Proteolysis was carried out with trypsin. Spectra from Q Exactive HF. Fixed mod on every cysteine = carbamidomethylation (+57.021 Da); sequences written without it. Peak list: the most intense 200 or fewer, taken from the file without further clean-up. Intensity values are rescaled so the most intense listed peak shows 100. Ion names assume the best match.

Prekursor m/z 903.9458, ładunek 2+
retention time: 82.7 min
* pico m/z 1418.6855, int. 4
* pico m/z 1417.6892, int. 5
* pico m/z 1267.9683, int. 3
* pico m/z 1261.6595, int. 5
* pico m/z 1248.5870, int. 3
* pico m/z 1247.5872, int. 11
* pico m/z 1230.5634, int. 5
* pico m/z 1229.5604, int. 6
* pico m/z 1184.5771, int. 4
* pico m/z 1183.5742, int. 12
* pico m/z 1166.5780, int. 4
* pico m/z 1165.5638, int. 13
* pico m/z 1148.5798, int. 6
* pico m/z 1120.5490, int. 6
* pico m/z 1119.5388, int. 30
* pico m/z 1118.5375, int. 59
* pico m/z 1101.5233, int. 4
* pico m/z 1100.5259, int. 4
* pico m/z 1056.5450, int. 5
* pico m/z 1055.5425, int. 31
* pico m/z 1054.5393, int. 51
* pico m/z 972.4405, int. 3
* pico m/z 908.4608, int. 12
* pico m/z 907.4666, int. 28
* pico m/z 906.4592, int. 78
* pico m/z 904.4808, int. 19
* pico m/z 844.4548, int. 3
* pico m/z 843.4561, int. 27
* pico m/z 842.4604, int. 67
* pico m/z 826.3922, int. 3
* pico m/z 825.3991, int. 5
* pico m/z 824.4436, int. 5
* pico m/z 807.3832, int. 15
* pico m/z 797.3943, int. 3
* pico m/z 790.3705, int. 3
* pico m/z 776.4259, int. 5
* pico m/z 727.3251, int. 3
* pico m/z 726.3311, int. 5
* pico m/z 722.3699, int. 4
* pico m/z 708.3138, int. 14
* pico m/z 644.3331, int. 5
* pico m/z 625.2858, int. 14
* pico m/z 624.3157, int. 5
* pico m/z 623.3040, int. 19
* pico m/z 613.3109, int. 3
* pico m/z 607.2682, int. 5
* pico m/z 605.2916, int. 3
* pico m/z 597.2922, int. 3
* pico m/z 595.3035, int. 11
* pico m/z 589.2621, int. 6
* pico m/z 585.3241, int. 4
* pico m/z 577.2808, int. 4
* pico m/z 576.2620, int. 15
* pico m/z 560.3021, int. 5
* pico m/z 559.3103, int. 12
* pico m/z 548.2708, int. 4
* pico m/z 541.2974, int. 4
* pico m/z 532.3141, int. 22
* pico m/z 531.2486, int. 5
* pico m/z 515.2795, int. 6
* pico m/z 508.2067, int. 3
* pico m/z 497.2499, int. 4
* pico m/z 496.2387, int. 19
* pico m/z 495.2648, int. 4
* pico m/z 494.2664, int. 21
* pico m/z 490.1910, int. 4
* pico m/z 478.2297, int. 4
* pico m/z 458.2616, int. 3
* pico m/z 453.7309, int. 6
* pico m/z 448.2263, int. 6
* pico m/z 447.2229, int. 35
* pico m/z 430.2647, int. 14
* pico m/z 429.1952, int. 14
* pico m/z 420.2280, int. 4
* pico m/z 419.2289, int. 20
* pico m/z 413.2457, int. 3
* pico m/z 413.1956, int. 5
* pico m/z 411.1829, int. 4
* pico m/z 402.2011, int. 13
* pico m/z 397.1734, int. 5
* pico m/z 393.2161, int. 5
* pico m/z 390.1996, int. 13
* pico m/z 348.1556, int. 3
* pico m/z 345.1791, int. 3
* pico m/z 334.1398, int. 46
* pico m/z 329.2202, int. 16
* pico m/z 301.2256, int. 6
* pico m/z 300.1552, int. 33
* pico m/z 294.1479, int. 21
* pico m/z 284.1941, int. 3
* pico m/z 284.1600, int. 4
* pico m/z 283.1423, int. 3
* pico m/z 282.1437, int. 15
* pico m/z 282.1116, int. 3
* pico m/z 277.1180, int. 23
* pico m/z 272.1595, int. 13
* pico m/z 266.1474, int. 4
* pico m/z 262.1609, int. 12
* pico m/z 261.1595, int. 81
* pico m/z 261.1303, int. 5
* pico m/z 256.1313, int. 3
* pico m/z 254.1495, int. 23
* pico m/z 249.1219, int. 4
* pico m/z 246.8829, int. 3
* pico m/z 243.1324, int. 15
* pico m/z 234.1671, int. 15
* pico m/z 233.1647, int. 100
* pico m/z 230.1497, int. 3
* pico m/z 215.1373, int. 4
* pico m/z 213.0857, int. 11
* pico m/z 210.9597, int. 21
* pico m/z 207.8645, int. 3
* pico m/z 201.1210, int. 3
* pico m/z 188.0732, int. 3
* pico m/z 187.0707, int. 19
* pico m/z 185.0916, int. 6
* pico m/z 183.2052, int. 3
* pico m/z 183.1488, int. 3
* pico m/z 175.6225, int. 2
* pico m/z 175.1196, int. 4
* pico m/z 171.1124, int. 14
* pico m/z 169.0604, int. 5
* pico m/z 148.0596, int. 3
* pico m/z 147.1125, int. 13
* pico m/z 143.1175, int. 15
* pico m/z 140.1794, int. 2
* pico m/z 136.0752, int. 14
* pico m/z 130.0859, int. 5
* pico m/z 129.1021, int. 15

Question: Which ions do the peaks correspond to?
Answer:
147.1125 → y1
294.1479 → y2
393.2161 → y3
494.2664 → y4
623.3040 → y5
722.3699 → y6
906.4592 → y8
453.7309 → y8++
1118.5375 → y10
1247.5872 → y11
1417.6892 → y13
261.1595 → b2
390.1996 → b3
447.2229 → b4
560.3021 → b5
129.1021 → y1-H2O
130.0859 → y1-NH3
230.1497 → y2-CH4SO
277.1180 → y2-NH3
329.2202 → y3-CH4SO
430.2647 → y4-CH4SO
559.3103 → y5-CH4SO
605.2916 → y5-H2O
842.4604 → y8-CH4SO
1054.5393 → y10-CH4SO
1100.5259 → y10-H2O
1183.5742 → y11-CH4SO
1229.5604 → y11-H2O
233.1647 → a2
419.2289 → a4
532.3141 → a5
266.1474 → int. PSV-H2O
282.1437 → int. EGI-H2O
284.1600 → int. PSV
300.1552 → int. EGI
334.1398 → int. FEG
348.1556 → int. TVM[+15.9949]
397.1734 → int. PDPS
413.1956 → int. PSVE
429.1952 → int. EGIE
496.2387 → int. PDPSV
613.3109 → int. PSVETV
625.2858 → int. PDPSVE
234.1671 → a2 13C
262.1609 → b2 13C
283.1423 → int. EGI-H2O 13C
420.2280 → a4 13C
448.2263 → b4 13C
495.2648 → y4 13C
497.2499 → int. PDPSV 13C
624.3157 → y5 13C
843.4561 → y8-CH4SO 13C
844.4548 → y8-CH4SO 13C2
907.4666 → y8 13C
908.4608 → y8 13C2
1055.5425 → y10-CH4SO 13C
1056.5450 → y10-CH4SO 13C2
1101.5233 → y10-H2O 13C
1119.5388 → y10 13C
1120.5490 → y10 13C2
1184.5771 → y11-CH4SO 13C
1230.5634 → y11-H2O 13C
1248.5870 → y11 13C
1418.6855 → y13 13C

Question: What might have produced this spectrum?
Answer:
#1 LFEGIEPDPSVETVM[+15.9949]K (confident)

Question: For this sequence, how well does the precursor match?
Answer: The mass error is +0.7 ppm, as the calculated m/z is 903.9451.

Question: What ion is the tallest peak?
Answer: At m/z 233.1647: a2, corresponding to the first 2 residues (LF), charge 1+, minus CO.

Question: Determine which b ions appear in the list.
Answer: b2, b3, b4 and b5.

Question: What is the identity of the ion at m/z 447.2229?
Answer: The signal at m/z 447.2229 is annotated b4: the first 4 residues (LFEG), charge 1+.